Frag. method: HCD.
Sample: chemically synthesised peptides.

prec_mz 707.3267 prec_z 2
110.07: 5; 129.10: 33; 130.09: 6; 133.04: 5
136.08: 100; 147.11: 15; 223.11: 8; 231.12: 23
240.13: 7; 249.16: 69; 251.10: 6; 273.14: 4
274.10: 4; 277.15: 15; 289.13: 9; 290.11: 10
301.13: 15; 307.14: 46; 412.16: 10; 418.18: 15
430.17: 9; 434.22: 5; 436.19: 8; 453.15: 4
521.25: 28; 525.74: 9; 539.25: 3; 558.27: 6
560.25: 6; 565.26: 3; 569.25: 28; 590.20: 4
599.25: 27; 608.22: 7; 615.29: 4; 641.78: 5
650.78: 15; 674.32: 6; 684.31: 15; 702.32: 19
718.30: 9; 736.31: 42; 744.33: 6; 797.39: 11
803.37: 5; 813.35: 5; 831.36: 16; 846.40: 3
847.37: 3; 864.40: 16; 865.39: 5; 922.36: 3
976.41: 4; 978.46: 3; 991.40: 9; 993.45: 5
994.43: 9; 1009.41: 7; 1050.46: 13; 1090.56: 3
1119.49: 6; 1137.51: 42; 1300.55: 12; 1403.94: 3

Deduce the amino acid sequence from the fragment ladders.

The neutral mass is 1412.639 Da for the 2+ precursor at m/z 707.3267.

y series, C-terminal residue first, counted from water plus a proton (19.018):
y1 147.11: +128.09 = K
y2 307.14: +160.03 = C(+57.02)
y3 436.19: +129.05 = E
y4 599.25: +163.06 = Y
y5 736.31: +137.06 = H
y6 864.40: +128.09 = K
y7 993.45: +129.05 = E
y8 1050.46: +57.01 = G
y9 1137.51: +87.05 = S
Remainder from the last y ion to MH+: 276.14 = a gap that could be L/I + Y

b fragments, read from the N-terminus, starting with one proton (1.007):
b2 277.15: +276.14 = a gap that could be L/I + Y
b 978.46: +701.31 = a gap of unknown composition
Last b ion to whole peptide (MH+, less water): 417.18 = a gap of unknown composition

Putting the steps together: [gap 276.14]SGEKHYEC(cam)K. This is not a full sequence.

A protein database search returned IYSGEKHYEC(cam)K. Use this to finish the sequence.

276.14: IY, 276.147 by calculation
The whole peptide comes to 1412.639 Da, against 1412.639 measured.

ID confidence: near certain
Matched peaks: 110.07 is immonium H; 129.10 is y1-H2O; 130.09 is y1-NH3; 133.04 is immonium C(cam); 136.08 is immonium Y; 147.11 is y1; 223.11 is int YS-CO; 249.16 is a2; 251.10 is int YS; 273.14 is int HY-CO; 274.10 is int SGE; 277.15 is b2; 289.13 is y2-H2O; 290.11 is y2-NH3; 301.13 is int HY; 307.14 is y2; 412.16 is int HYE-H2O; 418.18 is y3-H2O; 430.17 is int HYE; 436.19 is y3; 453.15 is int YEC(cam); 525.74 is y8²⁺; 558.27 is int EKHY; 560.25 is y9-H2O²⁺; 569.25 is y9²⁺; 590.20 is int HYEC(cam); 599.25 is y4; 641.78 is y10-H2O²⁺; 650.78 is y10²⁺; 718.30 is y5-H2O; 736.31 is y5; 797.39 is b7-H2O; 846.40 is y6-H2O; 847.37 is y6-NH3; 864.40 is y6; 976.41 is y7-NH3; 978.46 is b8; 993.45 is y7; 1050.46 is y8; 1119.49 is y9-H2O; 1137.51 is y9; 1300.55 is y10